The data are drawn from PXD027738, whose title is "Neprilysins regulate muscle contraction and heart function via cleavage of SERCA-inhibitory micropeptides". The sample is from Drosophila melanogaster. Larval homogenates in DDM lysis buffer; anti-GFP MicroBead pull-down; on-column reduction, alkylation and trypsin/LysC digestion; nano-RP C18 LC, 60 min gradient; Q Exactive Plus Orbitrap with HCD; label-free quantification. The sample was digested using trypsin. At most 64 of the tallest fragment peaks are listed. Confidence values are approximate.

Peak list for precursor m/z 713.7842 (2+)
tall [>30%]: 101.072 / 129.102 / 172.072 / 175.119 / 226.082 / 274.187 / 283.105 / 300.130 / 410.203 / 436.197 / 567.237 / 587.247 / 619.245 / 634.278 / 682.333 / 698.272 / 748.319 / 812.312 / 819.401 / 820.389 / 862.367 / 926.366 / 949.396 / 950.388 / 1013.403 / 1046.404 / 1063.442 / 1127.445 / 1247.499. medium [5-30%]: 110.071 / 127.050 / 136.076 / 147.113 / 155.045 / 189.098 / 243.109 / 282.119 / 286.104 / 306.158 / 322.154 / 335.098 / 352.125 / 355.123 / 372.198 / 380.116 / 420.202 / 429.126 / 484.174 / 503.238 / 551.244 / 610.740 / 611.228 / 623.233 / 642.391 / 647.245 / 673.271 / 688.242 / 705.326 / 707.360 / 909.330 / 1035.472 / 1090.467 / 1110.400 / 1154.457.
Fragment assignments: 175.119 [y1], 322.154 [y2], 436.197 [y3], 567.237 [y4], 698.272 [y5], 812.312 [y6], 926.366 [y7], 1013.403 [y8], 1127.445 [y9], 172.072 [b2], 300.130 [b3], 372.198 [y3-CH4SO], 503.238 [y4-CH4SO], 634.278 [y5-CH4SO], 748.319 [y6-CH4SO], 862.367 [y7-CH4SO], 909.330 [y7-NH3], 949.396 [y8-CH4SO], 1063.442 [y9-CH4SO], 1110.400 [y9-NH3], 619.245 [y10-H2O^2+], 155.045 [b2-NH3], 282.119 [b3-H2O], 283.105 [b3-NH3], 484.174 [b5-NH3], 101.072 [imm Q]
Possible identities:
1. GNQNSNNMMNM(ox)R - 0.40
2. GNQNSNNMM(ox)NMR - 0.35
3. GNQNSNNM(ox)MNMR - 0.25
From protein: Trailer hitch, isoform H (tral, M9PF20); Position in protein: 363-374; Protein's organism: Drosophila melanogaster